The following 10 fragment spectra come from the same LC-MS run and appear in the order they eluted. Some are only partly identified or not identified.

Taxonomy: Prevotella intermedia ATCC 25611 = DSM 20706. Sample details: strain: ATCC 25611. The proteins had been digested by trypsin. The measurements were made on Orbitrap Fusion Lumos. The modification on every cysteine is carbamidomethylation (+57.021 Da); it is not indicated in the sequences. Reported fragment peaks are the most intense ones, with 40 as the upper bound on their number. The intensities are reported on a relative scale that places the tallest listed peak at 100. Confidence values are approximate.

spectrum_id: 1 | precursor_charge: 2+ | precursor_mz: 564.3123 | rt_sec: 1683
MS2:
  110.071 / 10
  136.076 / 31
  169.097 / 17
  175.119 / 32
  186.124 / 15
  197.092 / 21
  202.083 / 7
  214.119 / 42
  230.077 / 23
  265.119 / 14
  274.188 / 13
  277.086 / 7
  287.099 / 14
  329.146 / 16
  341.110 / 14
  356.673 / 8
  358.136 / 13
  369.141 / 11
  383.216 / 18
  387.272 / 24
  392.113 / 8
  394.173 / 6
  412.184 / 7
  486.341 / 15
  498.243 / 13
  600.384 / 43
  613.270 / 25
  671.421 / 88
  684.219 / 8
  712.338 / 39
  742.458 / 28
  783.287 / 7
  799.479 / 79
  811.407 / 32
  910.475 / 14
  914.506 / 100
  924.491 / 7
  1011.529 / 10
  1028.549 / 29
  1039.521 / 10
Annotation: -
Peptide call: no reliable match
Some peaks fit a peptide that may have been co-isolated: YEM(+15.99)EDVVVVDDHAR, charge 3, m/z 564.92; its peaks: y1 175.119, y3 383.216, y4 498.243, y5 613.270, b5 684.219, y6 712.338, b6 783.287, y7 811.407, y8 910.475

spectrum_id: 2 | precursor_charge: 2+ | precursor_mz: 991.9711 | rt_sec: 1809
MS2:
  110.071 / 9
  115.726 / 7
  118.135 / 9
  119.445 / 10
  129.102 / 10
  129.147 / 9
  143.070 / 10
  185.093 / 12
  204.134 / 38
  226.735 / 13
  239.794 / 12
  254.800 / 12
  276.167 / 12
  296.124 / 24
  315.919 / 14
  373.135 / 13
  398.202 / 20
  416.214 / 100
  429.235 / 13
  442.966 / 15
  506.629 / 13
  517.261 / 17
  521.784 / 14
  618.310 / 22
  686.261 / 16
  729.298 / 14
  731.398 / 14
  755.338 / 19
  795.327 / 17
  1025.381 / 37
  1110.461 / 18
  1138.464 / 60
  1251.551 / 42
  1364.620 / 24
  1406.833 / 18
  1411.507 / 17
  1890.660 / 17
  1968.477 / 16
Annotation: -
Peptide call: unknown

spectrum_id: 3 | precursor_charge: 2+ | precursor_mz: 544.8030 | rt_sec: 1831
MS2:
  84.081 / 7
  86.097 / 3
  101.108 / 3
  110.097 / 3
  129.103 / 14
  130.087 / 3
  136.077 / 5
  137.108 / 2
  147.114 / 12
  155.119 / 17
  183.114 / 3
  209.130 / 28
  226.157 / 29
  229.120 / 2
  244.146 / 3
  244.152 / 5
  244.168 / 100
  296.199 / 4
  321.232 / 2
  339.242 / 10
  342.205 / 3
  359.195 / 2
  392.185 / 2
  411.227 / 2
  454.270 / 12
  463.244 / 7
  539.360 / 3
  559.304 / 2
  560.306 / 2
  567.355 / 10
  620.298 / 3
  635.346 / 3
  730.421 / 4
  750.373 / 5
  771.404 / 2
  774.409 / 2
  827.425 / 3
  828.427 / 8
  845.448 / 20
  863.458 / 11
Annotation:
- 147.114: y1 +K
- 244.168: y2 +P
- 359.195: y3 +D
- 229.120: b2 +DL
- 342.205: b3 +I
- 730.421: b6 +KLM(+15.99)
- 845.448: b7 +D
- 129.103: y1-H2O
- 130.087: y1-NH3
- 226.157: y2-H2O
- 828.427: b7-NH3
- 463.244: b8-NH3++
- 84.081: imm(K-NH3)
- 86.097: imm(L/I)
- 101.108: imm(K)
Peptide call: DLIKLM(+15.99)DPK
Posterior probability: 0.65

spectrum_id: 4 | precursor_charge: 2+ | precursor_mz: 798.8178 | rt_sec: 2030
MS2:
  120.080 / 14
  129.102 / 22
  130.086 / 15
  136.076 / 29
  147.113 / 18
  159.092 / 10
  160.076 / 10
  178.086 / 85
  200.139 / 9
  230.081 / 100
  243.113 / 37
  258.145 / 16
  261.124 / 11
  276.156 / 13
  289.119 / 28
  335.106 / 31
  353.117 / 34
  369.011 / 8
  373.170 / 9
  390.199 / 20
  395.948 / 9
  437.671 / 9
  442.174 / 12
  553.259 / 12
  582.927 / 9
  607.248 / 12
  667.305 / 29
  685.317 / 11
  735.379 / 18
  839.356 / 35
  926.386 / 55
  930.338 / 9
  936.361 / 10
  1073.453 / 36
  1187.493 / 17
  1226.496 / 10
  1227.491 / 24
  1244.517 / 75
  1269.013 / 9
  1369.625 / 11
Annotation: -
Peptide call: unidentified

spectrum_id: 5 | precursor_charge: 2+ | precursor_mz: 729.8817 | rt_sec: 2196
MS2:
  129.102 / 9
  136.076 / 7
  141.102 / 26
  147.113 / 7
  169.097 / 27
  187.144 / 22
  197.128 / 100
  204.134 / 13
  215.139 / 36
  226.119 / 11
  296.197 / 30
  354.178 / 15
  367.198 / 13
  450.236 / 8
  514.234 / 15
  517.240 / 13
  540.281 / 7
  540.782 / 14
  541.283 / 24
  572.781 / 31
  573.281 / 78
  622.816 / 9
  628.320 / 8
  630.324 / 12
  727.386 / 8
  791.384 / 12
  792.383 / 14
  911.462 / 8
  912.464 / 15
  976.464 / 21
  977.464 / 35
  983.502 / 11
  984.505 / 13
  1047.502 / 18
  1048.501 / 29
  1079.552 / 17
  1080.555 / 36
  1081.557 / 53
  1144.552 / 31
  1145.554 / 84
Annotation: -
Peptide call: not identified

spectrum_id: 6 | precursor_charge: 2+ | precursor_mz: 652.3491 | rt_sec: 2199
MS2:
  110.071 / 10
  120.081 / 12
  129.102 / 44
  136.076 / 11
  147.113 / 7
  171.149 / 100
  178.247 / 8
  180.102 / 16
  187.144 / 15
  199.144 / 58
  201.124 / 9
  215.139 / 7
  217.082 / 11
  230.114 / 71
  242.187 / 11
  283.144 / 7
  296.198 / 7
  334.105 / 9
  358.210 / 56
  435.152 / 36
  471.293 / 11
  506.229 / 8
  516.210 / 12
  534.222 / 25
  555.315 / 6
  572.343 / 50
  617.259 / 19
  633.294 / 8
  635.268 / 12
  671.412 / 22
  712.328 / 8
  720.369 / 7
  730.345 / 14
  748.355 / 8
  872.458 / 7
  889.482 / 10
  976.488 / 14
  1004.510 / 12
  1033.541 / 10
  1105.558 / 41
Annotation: -
Peptide call: unknown

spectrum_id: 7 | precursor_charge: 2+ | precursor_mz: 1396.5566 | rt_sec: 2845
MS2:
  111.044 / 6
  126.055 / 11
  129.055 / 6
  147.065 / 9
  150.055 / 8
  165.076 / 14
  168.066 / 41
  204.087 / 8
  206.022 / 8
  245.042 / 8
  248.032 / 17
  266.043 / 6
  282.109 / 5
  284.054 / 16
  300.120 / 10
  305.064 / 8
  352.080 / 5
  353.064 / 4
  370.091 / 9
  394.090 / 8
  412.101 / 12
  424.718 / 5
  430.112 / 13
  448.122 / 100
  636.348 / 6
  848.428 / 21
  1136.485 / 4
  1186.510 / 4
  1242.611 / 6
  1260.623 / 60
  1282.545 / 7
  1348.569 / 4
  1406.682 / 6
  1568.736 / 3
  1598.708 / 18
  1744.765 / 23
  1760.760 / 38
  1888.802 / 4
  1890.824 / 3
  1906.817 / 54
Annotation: -
Peptide call: unassigned

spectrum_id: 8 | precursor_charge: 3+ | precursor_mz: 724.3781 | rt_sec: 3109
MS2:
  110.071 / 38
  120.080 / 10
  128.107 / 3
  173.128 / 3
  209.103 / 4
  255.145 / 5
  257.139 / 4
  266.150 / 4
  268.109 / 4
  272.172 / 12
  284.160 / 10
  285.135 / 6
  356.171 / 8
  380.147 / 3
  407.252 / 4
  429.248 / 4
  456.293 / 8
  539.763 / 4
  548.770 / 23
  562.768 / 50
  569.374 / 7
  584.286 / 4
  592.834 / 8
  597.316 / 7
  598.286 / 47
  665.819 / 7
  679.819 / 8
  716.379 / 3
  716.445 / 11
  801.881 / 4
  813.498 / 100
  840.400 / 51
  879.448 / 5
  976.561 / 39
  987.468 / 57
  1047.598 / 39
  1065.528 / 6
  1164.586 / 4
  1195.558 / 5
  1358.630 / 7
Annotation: -
Peptide call: no reliable match

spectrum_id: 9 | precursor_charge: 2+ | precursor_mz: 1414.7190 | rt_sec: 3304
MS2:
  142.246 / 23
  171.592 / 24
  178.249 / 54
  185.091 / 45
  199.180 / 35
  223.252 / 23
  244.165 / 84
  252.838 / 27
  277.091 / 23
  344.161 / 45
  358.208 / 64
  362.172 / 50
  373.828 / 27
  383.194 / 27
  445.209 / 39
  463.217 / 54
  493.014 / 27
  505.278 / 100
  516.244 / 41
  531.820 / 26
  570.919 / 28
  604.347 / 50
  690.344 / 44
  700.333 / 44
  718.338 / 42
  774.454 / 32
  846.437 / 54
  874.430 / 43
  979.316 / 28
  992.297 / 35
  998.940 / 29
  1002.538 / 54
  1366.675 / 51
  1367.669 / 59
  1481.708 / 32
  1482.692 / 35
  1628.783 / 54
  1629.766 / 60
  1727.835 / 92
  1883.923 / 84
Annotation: -
Peptide call: no confident match

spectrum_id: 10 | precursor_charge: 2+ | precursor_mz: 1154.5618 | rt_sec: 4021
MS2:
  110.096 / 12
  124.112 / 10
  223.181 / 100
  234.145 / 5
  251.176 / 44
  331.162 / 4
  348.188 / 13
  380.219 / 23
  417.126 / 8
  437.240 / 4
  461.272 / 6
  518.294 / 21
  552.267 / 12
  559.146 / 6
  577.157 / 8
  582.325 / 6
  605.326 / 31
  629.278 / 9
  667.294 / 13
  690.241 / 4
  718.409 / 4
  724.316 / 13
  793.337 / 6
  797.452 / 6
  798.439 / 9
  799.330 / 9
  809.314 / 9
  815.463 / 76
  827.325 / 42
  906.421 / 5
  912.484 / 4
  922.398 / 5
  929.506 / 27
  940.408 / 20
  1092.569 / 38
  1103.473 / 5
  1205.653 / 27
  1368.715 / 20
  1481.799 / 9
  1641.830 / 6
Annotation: -
Peptide call: no reliable match